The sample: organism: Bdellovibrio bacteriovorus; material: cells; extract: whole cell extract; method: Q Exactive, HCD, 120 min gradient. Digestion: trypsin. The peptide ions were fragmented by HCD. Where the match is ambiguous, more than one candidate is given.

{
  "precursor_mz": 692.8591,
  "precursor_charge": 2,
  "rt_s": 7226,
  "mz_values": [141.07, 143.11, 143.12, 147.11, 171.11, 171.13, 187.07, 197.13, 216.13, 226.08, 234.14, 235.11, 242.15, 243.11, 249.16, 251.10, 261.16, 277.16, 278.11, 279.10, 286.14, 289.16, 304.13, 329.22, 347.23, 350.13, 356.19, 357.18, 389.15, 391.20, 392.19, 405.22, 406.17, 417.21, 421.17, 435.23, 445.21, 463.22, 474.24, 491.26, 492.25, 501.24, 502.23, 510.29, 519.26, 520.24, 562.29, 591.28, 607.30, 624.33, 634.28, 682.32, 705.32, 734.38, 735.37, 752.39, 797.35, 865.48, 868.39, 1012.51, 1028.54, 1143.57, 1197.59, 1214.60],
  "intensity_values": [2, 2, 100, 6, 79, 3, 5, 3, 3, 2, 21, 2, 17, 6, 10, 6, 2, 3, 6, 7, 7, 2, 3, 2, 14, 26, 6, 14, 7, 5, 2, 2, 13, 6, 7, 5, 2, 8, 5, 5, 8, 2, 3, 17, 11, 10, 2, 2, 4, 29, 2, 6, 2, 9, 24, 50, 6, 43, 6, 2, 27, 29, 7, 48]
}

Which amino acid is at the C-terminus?
Lysine [K].

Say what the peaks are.
143.12 = a2; 147.11 = y1; 171.11 = b2; 187.07 = int. AD; 216.13 = y2-H2O; 234.14 = y2; 242.15 = b3; 243.11 = int. QN; 249.16 = int. YI-CO; 251.10 = int. DY-CO; 277.16 = int. YI; 278.11 = int. NY; 279.10 = int. DY; 286.14 = int. VAD; 329.22 = y3-H2O; 347.23 = y3; 350.13 = int. ADY; 356.19 = int. IQN; 357.18 = b4; 391.20 = int. NYL; 405.22 = int. YIQ; 406.17 = int. QNY; 463.22 = int. ADYI; 492.25 = a5; 502.23 = b5-H2O; 510.29 = y4; 519.26 = int. YIQN; 520.24 = b5; 607.30 = y5-NH3; 624.33 = y5; 734.38 = y6-H2O; 735.37 = y6-NH3; 752.39 = y6; 865.48 = y7; 1028.54 = y8; 1143.57 = y9; 1197.59 = y10-NH3; 1214.60 = y10

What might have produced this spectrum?
* AVADYIQNYLSK	almost certain, 99%